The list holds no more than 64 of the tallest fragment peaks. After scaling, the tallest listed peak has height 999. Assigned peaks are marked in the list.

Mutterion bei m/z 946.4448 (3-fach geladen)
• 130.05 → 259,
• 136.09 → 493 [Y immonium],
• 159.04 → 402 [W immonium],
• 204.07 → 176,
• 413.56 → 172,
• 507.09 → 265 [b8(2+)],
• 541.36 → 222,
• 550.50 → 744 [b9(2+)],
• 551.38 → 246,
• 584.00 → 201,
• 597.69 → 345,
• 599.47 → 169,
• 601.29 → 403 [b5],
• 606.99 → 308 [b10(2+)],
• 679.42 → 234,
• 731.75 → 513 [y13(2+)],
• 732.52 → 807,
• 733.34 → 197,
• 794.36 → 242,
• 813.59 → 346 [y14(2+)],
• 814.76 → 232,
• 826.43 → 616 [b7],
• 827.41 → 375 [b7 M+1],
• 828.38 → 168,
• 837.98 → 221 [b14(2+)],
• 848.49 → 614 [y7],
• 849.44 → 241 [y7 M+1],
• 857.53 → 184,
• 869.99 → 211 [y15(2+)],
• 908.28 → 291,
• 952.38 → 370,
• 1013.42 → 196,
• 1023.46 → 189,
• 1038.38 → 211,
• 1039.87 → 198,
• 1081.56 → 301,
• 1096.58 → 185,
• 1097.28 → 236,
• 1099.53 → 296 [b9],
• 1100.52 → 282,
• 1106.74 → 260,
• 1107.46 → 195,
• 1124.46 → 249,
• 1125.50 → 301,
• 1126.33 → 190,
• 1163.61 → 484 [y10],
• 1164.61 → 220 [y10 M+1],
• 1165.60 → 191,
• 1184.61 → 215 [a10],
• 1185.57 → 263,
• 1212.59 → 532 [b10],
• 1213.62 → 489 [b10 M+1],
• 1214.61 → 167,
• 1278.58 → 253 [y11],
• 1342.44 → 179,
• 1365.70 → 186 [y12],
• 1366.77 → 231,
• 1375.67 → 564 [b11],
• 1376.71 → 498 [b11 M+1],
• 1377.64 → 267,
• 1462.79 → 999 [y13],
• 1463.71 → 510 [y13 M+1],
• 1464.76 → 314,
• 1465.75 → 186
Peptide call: ERADEPQWSLYPSDSQ[+0.9840]VSEEVKTR 0.60 or ERADEPQWSLYPSDSQVSEEVKTR[+0.9840] 0.15 or none of these 0.25
Same sequence; the site is what is uncertain.

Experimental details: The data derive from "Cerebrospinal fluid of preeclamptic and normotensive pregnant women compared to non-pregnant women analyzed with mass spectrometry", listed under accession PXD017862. The origin of the sample is Homo sapiens. Conditions of this sample: material: cerebrospinal fluid. The digesting enzyme was trypsin. Instrument and fragmentation method: Orbitrap Fusion Lumos, HCD. The fragment scans are low resolution (about ±0.5 m/z).